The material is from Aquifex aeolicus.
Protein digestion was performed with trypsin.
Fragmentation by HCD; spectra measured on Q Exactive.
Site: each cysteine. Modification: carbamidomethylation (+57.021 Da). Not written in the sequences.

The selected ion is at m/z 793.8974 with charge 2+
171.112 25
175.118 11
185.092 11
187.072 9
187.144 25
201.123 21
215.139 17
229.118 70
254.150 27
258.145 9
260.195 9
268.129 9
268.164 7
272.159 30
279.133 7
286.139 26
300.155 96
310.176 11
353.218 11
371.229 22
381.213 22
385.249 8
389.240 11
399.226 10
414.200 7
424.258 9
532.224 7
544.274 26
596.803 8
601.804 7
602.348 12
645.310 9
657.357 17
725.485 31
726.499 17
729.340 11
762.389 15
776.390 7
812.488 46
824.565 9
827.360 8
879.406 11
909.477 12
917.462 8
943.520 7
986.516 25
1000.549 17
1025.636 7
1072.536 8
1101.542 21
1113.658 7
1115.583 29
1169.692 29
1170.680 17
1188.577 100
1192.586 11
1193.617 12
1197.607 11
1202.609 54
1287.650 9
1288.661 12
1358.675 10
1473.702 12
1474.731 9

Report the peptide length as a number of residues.
A total of 14 residues.

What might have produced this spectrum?
IDAVSDSEILYAYK
Match confidence: 99%

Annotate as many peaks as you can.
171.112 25 int(AV)
175.118 11 ?
185.092 11 ?
187.072 9 int(DA)
187.144 25 ?
201.123 21 a2
215.139 17 ?
229.118 70 b2
254.150 27 ?
258.145 9 int(AVS)
260.195 9 ?
268.129 9 ?
268.164 7 ?
272.159 30 a3
279.133 7 ?
286.139 26 int(DAV)
300.155 96 b3
310.176 11 y2
353.218 11 ?
371.229 22 a4
381.213 22 y3
385.249 8 ?
389.240 11 ?
399.226 10 b4
414.200 7 ?
424.258 9 ?
532.224 7 ?
544.274 26 y4
596.803 8 ?
601.804 7 ?
602.348 12 ?
645.310 9 ?
657.357 17 y5
725.485 31 ?
726.499 17 ?
729.340 11 ?
762.389 15 ?
776.390 7 ?
812.488 46 ?
824.565 9 ?
827.360 8 ?
879.406 11 ?
909.477 12 ?
917.462 8 ?
943.520 7 ?
986.516 25 y8
1000.549 17 ?
1025.636 7 ?
1072.536 8 ?
1101.542 21 y9
1113.658 7 ?
1115.583 29 ?
1169.692 29 ?
1170.680 17 ?
1188.577 100 y10
1192.586 11 ?
1193.617 12 ?
1197.607 11 ?
1202.609 54 ?
1287.650 9 y11
1288.661 12 y11 M+1
1358.675 10 y12
1473.702 12 y13
1474.731 9 ?

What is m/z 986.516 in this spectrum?
The peak at m/z 986.516 is y8: the last 8 residues (SEILYAYK), charge 1+.

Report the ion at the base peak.
m/z 1188.577 represents y10, namely the last 10 residues (SDSEILYAYK), charge 1+.